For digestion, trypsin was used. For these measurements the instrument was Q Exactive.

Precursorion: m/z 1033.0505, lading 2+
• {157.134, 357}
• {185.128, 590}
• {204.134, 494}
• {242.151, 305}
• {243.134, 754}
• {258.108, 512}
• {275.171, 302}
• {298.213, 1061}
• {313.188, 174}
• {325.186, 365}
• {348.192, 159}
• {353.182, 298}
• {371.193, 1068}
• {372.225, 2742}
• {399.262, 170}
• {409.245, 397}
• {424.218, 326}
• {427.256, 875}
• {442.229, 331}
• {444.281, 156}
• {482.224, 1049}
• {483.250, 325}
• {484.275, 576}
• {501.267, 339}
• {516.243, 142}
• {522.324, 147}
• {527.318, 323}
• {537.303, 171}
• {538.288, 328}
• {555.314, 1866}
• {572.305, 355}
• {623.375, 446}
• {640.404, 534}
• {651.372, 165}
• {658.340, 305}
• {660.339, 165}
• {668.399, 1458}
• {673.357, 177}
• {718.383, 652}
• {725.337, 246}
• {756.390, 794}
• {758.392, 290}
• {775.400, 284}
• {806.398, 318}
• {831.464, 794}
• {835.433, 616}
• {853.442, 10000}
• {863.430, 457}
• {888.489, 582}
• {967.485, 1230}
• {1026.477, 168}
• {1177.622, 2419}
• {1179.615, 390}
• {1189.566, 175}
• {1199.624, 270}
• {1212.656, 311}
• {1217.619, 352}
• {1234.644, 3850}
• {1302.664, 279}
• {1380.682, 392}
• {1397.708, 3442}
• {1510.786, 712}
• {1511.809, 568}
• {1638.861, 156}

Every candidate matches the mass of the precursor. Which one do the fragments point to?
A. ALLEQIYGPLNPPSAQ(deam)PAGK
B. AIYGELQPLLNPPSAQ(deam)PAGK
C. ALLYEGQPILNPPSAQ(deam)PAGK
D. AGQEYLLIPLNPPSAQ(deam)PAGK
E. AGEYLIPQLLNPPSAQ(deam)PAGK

A (ALLEQIYGPLNPPSAQ(deam)PAGK).

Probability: 99%
Labelled peaks:
157.134	a2
185.128	b2
204.134	y2
242.151	int QI
243.134	int LE
258.108	int EQ
275.171	y3
298.213	b3
325.186	int PLN
353.182	int PPSA
371.193	int LEQ
372.225	y4
399.262	a4
409.245	b4-H2O
427.256	b4
482.224	int PPSAQ(deam)
484.275	int LLEQ
501.267	y5
527.318	a5
537.303	b5-H2O
538.288	b5-NH3
555.314	b5
572.305	y6
640.404	a6
651.372	b6-NH3
668.399	b6
756.390	y8
831.464	b7
835.433	y9-H2O
853.442	y9
888.489	b8
967.485	y10
1177.622	y12
1212.656	b11
1217.619	y13-NH3
1234.644	y13
1380.682	y14-NH3
1397.708	y14
1510.786	y15
1638.861	y16